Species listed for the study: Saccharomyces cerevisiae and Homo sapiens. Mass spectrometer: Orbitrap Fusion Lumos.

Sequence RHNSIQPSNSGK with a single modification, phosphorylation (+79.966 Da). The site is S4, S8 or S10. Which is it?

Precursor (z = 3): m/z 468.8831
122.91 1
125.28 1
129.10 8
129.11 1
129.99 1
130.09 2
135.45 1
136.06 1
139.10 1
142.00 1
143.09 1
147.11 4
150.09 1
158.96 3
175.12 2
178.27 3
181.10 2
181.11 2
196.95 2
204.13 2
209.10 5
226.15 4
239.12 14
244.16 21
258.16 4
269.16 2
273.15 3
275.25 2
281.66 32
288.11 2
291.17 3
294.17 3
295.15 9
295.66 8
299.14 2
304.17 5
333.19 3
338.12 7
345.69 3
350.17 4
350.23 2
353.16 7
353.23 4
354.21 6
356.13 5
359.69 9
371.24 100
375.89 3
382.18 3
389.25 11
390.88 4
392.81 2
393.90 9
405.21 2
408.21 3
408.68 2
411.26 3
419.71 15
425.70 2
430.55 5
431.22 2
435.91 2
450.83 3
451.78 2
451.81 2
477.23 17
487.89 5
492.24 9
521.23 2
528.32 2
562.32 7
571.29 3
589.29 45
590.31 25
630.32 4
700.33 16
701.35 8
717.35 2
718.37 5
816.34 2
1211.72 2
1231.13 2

Modified at S4: RHNS(ph)IQPSNSGK. The site that agrees with y6^2+ at 295.15, y5 at 492.24 and y6 at 589.29 is S4 and not S8. It is S4, and not S10, that fits y6^2+ at 295.15, y5 at 492.24 and y6 at 589.29.

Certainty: 99%
Ion assignments: 129.10 (y1-18), 129.11 (a1), 130.09 (y1-17), 147.11 (y1), 204.13 (y2), 239.12 (b4-98^2+), 273.15 (y3-18), 288.11 (b4^2+), 291.17 (y3), 294.17 (b2), 295.15 (y6^2+), 295.66 (b5-98^2+), 299.14 (int(PSN)), 350.17 (y7-18^2+), 359.69 (b6-98^2+), 405.21 (y4), 408.21 (b3), 408.68 (b6^2+), 477.23 (b4-98), 492.24 (y5), 571.29 (y6-18), 589.29 (y6), 590.31 (b5-98), 700.33 (y7-17), 717.35 (y7), 718.37 (b6-98), 816.34 (b6)